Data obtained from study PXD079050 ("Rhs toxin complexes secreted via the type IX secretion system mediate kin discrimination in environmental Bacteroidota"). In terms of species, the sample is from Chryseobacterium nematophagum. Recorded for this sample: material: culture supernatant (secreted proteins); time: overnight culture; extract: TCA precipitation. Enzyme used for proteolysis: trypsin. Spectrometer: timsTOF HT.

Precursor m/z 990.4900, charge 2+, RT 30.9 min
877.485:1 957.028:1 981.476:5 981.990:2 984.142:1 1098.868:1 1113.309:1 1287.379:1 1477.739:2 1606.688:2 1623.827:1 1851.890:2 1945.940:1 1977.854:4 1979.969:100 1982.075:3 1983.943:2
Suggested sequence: ENIFFHSNNC(+57.02)TEIVKK
Chance of being right: 60%
Neutral mass: 1978.965 Da
Assignments: 877.485 y7; 981.476 p-H2O²⁺; 981.990 p-NH3²⁺; 1606.688 b13; 1623.827 y13; 1979.969 p